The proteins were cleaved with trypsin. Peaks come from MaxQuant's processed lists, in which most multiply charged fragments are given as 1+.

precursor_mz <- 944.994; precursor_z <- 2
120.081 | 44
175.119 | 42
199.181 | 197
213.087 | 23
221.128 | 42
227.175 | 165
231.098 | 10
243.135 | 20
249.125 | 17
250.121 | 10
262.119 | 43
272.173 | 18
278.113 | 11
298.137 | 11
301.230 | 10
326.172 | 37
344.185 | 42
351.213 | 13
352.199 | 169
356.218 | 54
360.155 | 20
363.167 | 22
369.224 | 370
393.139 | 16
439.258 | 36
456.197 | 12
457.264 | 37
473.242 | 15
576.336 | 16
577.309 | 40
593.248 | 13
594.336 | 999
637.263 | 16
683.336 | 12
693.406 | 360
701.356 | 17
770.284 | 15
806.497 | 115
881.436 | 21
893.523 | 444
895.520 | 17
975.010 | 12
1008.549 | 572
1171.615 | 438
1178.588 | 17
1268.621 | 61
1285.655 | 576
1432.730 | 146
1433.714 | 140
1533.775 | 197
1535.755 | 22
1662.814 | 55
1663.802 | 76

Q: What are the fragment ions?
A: 594.336 y5, 1285.655 y11, 1008.549 y9, 893.523 y8, 1171.615 y10, 369.224 y3, 693.406 y6, 1533.775 y13, 199.181 a2, 352.199 y3-17, 227.175 b2, 1432.730 y12, 806.497 y7, 1268.621 y11-17, 1662.814 y14, 356.218 b3, 120.081 immonium F, 262.119 int. FN, 175.119 y1, 221.128 int. TF-28, 577.309 y5-17, 457.264 b4, 439.258 b4-18, 213.087 int. ET-18, 363.167 int. TFN, 881.436 b7, 243.135 int. LE, 272.173 y2, 701.356 b6-17, 249.125 int. TF, 393.139 int. NYD, 351.213 y3-18, 278.113 int. NY, 250.121 int. NY-28, 231.098 int. ET

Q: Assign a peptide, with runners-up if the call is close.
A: LLETFNYDSIVPQPPR (prob. 99%)